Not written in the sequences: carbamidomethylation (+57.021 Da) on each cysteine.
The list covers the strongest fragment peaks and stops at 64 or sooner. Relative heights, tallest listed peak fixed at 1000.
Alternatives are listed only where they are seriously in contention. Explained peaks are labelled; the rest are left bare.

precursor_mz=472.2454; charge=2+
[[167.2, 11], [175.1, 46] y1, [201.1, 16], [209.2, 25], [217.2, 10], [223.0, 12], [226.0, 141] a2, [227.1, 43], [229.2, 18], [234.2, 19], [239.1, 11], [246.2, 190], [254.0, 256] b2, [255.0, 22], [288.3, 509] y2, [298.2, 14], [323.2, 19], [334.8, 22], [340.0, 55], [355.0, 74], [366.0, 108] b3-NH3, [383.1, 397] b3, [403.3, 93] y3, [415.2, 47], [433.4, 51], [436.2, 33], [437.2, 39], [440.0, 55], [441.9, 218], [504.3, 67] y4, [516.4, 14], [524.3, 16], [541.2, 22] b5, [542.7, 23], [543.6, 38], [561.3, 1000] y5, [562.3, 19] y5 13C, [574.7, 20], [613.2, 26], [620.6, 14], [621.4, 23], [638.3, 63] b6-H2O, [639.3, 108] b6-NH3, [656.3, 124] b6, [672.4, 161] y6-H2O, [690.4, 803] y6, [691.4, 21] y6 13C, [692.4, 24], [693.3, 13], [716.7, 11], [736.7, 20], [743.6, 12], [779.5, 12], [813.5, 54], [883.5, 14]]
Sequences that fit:
1) [+26.0157]-NLEGTDIR	0.85
PTMs: an acetaldehyde adduct on the N-terminus; Calculated monoisotopic mass: 942.4771 Da; Precursor mass error: -0.9 ppm; Protein: DNA topoisomerase 4 subunit B (parE, Q59192); Species: Bacillus subtilis

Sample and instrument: The sample was prepared from Bacillus subtilis subsp. subtilis str. 168. Conditions of this sample: strain: 168; material: cells; medium: LB; extract: anti-FLAG affinity pull-down, in-gel tryptic digest. Cleaved with trypsin. Acquisition instrument: Q Exactive Plus. Fragment m/z values are accurate only to about 0.5.